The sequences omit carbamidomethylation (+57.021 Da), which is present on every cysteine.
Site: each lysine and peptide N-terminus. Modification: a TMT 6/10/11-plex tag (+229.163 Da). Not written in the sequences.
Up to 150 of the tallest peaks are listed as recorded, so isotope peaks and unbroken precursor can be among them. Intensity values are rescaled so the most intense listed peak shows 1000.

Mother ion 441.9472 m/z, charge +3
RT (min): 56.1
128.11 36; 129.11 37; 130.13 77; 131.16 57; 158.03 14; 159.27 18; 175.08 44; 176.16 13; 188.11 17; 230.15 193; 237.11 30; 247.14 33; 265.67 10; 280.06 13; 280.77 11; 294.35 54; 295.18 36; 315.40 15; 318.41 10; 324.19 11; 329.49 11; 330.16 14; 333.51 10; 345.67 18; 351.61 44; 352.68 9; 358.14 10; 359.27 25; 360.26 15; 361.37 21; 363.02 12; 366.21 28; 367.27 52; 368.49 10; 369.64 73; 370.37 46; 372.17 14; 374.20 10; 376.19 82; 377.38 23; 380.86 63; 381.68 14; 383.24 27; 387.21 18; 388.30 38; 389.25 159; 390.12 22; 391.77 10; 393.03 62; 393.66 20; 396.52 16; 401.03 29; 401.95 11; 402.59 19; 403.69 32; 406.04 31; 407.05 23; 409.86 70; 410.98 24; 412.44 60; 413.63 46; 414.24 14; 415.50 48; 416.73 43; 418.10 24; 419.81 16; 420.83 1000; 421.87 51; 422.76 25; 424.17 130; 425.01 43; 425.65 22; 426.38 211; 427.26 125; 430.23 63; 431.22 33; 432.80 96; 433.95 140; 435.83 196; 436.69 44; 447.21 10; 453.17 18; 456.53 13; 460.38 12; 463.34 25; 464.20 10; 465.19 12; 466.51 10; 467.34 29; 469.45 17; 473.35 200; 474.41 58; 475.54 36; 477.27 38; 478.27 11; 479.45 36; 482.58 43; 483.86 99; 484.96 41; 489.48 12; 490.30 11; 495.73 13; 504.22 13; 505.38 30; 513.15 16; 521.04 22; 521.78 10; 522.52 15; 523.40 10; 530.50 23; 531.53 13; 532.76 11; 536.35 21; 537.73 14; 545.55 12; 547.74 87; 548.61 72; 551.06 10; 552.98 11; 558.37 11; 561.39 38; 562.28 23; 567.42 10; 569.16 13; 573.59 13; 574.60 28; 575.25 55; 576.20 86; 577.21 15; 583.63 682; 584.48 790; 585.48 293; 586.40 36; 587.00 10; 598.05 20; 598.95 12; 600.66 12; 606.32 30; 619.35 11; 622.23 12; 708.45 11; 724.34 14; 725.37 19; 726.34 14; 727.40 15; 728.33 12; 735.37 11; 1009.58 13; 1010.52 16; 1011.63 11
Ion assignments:
b3-NH3	584.48
b3-NH3 M+1	585.48
b5++ or y5++	426.38
y2 or b2	473.35
y1	376.19
y1 M+1	377.38
Best match: SRQHIPK
Chance of being right: 80%
Measured neutral mass: 1322.820 Da

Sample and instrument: Organism: Homo sapiens. Protein digestion was performed with trypsin. Instrument: Orbitrap Fusion, CID. Fragment tolerance: 0.5 m/z.